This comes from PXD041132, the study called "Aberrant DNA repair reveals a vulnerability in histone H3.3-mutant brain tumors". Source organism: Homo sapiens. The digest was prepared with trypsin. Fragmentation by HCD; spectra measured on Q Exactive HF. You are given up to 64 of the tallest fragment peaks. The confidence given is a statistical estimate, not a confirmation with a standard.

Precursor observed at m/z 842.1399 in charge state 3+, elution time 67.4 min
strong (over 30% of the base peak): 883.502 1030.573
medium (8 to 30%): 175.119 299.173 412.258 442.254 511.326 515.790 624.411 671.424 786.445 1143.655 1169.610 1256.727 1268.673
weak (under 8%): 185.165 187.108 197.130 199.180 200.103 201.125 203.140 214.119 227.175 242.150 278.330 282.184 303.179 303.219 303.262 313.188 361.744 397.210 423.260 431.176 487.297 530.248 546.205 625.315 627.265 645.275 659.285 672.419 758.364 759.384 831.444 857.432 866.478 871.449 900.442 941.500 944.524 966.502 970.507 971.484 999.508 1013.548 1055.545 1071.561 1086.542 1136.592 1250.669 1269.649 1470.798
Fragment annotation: 175.119 y1; 303.179 y2; 487.297 y3; 671.424 y4; 786.445 y5; 883.502 y6; 442.254 y6 2+; 1030.573 y7; 515.790 y7 2+; 1143.655 y8; 299.173 b3; 412.258 b4; 511.326 b5; 624.411 b6; 941.500 b9; 1169.610 b11; 1268.673 b12; 866.478 y6-NH3; 1013.548 y7-NH3; 1250.669 b12-H2O; 199.180 int. LL-CO; 200.103 int. AQ; 227.175 int. LL; 242.150 int. QL; 313.188 int. K[Propionyl]Q; 397.210 int. PDK[Propionyl]; 431.176 int. IDSD
Assignment: VAQLVIDSDLDVLLFPDK[Propionyl]K[Propionyl]QR - highly likely, 90%
Molecular formula: C115H190N28O35
Theoretical neutral mass: 2523.3948 Da
Error: +1.2 ppm
Explained intensity: 72%
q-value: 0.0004
Precursor neutral mass: 2523.398 Da
Order taken from the database: V1-Q3, D7-D9, L10-D11